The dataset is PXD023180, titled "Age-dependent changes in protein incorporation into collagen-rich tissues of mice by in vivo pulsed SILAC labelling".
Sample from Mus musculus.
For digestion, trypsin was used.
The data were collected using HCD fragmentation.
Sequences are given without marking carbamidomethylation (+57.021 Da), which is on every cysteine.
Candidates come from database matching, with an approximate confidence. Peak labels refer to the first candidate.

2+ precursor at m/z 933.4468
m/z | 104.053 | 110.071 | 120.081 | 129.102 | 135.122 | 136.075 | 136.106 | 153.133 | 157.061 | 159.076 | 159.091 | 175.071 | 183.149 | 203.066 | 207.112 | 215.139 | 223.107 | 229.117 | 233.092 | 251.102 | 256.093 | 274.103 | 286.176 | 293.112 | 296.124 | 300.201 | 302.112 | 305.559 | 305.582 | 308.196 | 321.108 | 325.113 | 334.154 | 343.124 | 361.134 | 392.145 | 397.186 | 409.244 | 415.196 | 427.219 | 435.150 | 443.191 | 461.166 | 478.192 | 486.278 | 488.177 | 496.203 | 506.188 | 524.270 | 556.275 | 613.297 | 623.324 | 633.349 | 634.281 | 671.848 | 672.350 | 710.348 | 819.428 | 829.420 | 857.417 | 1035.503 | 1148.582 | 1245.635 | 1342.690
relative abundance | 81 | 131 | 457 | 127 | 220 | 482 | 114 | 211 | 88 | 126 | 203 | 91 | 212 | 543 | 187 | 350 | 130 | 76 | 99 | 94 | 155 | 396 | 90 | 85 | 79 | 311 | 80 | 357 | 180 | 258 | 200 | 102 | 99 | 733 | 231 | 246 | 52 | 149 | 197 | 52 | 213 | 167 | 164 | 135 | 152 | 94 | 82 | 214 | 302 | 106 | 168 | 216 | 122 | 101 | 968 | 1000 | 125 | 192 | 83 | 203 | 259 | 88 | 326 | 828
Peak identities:
m/z 153.13: y1+ +K(+6)
m/z 300.20: y2+ +F
m/z 486.28: y3+ +W
m/z 633.35: y4+ +F
m/z 819.43: y5+ +W
m/z 1035.50: y7+ +TD
m/z 1148.58: y8+ +I
m/z 1245.64: y9+ +P
m/z 623.32: y9++
m/z 1342.69: y10+ +P
m/z 671.85: y10++
m/z 203.07: b2+ +SD
m/z 274.10: b3+ +A
m/z 361.13: b4+ +S
m/z 135.12: y1-H2O+
m/z 136.11: y1-NH3+
m/z 256.09: b3-H2O+
m/z 343.12: b4-H2O+
m/z 506.19: b5-H2O+
m/z 175.07: a2+
m/z 159.08: int AS
m/z 215.14: int IT
m/z 223.11: int SY-CO
m/z 233.09: int SY-H2O
m/z 251.10: int SY
m/z 302.11: int DW
m/z 308.20: int PPI
m/z 334.15: int WF
m/z 409.24: int PPIT
m/z 427.22: int PITD
m/z 524.27: int PPITD
m/z 613.30: int PITDW
m/z 710.35: int PPITDW
m/z 120.08: Imm-F
m/z 136.08: Imm-Y
m/z 159.09: Imm-W
m/z 672.35: y10++ M+1
Best hit: SDASYPPITDWFWFK(+6)
Confidence: very strong
Competing matches: n/a
Modifications: a heavy SILAC label on K15
Elemental formula: C86[13C]6H118N18O24
Precursor mass error: +1.2 ppm
Explained intensity: 73%
Organism: Mus musculus
Measured neutral mass: 1864.879 Da